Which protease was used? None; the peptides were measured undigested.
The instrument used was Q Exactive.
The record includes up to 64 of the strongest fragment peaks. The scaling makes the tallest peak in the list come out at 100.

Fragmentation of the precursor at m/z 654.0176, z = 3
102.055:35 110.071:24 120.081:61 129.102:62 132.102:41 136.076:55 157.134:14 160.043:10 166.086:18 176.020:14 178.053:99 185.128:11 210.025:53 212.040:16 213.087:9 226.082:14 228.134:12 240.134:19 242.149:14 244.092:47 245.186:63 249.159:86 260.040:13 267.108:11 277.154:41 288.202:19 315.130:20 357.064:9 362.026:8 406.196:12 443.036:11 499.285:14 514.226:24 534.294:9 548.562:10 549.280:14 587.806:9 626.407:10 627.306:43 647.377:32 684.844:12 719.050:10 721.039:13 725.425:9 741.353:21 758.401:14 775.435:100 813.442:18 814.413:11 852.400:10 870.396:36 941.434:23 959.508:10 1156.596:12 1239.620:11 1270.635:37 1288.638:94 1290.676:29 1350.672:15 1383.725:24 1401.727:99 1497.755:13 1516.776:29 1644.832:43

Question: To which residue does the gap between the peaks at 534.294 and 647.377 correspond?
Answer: Gap: 113.083 | Match: leucine or isoleucine (L/I) | Residue mass: 113.084

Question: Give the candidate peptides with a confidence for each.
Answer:
1. YIEKIQPSGGTNINEALL [99%]

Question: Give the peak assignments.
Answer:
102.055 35 imm E
110.071 24 unassigned
120.081 61 unassigned
129.102 62 unassigned
132.102 41 y_1+
136.076 55 imm Y
157.134 14 internal AL-CO
160.043 10 unassigned
166.086 18 unassigned
176.020 14 unassigned
178.053 99 unassigned
185.128 11 internal AL
210.025 53 unassigned
212.040 16 unassigned
213.087 9 unassigned
226.082 14 internal NE-H2O
228.134 12 internal NI
240.134 19 unassigned
242.149 14 internal IQ
244.092 47 internal NE
245.186 63 y_2+
249.159 86 a_2+
260.040 13 unassigned
267.108 11 unassigned
277.154 41 b_2+
288.202 19 unassigned
315.130 20 internal NEA
357.064 9 unassigned
362.026 8 unassigned
406.196 12 b_3+
443.036 11 unassigned
499.285 14 internal EKIQ
514.226 24 internal PSGGTN
534.294 9 b_4+
548.562 10 unassigned
549.280 14 unassigned
587.806 9 b_11++
626.407 10 unassigned
627.306 43 unassigned
647.377 32 b_5+
684.844 12 unassigned
719.050 10 unassigned
721.039 13 unassigned
725.425 9 unassigned
741.353 21 unassigned
758.401 14 b_14++
775.435 100 b_6+
813.442 18 unassigned
814.413 11 b_15-NH3++
852.400 10 unassigned
870.396 36 unassigned
941.434 23 unassigned
959.508 10 b_8+
1156.596 12 b_11-H2O+
1239.620 11 unassigned
1270.635 37 b_12-H2O+
1288.638 94 b_12+
1290.676 29 unassigned
1350.672 15 unassigned
1383.725 24 b_13-H2O+
1401.727 99 b_13+
1497.755 13 b_14-H2O+
1516.776 29 unassigned
1644.832 43 b_15+

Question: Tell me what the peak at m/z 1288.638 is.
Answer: The annotation at m/z 1288.638 is b_12+, which stands for the first 12 residues (YIEKIQPSGGTN), charge 1+.